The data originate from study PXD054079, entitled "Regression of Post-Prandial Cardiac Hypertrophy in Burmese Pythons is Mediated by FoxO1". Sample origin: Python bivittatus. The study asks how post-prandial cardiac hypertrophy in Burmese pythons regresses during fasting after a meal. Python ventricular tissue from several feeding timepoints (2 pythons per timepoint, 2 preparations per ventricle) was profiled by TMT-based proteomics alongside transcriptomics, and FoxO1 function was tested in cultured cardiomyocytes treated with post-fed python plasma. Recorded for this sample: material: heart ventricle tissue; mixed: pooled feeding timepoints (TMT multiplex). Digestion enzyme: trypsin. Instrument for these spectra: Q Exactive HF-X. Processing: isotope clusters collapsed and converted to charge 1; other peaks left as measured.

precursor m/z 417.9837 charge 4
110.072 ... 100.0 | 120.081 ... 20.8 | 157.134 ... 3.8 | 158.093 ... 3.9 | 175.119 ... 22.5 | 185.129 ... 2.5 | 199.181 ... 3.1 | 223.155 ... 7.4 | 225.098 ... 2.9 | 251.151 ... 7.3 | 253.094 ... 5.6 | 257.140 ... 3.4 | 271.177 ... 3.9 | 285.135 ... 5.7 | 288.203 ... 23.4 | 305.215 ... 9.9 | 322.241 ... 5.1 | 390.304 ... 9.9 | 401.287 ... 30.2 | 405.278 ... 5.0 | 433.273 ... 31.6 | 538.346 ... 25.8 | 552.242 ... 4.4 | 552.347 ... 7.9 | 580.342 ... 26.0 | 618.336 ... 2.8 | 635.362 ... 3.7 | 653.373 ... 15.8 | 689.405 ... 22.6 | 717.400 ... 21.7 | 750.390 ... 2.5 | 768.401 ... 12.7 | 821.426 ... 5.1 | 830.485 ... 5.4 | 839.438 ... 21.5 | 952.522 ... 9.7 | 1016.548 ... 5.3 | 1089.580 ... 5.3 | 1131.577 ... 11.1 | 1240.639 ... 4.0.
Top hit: [TMTpro]-QFHLADDHLLR
Assignment confidence: secure, 99%
Molecular formula: C69[13C]7H118N20[15N]2O20
Explained intensity: 94%
Cleavages seen: 10 of 10
Organism: Python bivittatus
Precursor neutral mass: 1667.906 Da
Order not fixed by the main ion series: none
Assigned peaks:
- 175.12: y1
- 288.20: y2
- 401.29: y3
- 538.35: y4
- 653.37: y5
- 768.40: y6
- 839.44: y7
- 952.52: y8
- 1089.58: y9
- 433.27: b1
- 580.34: b2
- 717.40: b3
- 830.49: b4
- 1016.55: b6
- 1131.58: b7
- 158.09: y1-NH3
- 271.18: y2-NH3
- 635.36: y5-H2O
- 750.39: y6-H2O
- 821.43: y7-H2O
- 405.28: a1
- 552.35: a2
- 689.41: a3
- 157.13: internal LA-CO
- 185.13: internal LA
- 223.16: internal HL-CO
- 225.10: internal DH-CO
- 251.15: internal HL
- 253.09: internal DH
- 257.14: internal FH-CO
- 285.14: internal FH
- 110.07: H immonium
- 120.08: F immonium
- 305.22: whole tag